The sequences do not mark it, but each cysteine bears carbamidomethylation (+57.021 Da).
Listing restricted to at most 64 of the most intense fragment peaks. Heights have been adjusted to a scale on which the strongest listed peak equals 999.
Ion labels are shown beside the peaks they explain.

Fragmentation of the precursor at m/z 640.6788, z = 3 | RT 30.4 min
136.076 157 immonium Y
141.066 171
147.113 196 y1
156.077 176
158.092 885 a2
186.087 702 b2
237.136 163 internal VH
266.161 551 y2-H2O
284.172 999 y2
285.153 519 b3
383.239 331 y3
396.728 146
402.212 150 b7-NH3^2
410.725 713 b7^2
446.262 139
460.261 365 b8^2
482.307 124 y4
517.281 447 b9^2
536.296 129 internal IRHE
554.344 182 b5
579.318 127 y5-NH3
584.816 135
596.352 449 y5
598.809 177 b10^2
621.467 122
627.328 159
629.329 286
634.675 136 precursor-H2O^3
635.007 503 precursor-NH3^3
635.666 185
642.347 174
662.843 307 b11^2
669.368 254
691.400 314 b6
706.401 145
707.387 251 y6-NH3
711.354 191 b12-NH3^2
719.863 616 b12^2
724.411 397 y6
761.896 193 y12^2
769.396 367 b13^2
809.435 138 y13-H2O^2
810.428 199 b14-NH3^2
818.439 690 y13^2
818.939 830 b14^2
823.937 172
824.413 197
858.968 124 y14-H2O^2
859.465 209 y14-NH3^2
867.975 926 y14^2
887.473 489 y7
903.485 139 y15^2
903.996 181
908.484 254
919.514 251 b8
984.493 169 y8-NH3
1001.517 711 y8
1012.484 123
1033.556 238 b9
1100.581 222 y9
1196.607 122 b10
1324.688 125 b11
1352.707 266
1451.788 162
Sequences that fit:
1. NAVIRHEVNYQNVVHK	99%
Mods: none; Elemental formula: C84H134N28O24; Calculated mass: 1919.0126 Da; Precursor mass error: +1.0 ppm; Explained intensity: 82%; Backbone bonds with an ion: 15 of 15; Protein match: Zinc finger MYM-type protein 4 (ZMYM4, Q5VZL5); Organism: Homo sapiens; Order not fixed by the main ion series: none

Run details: The material is from Homo sapiens. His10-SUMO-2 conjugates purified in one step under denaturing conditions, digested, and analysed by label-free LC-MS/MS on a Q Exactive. Conditions of this sample: strain: U2OS; treatment: hydroxyurea; time: 24 h; extract: His10-SUMO-2 conjugate purification (denaturing). Cleaved with trypsin. Fragmentation: HCD.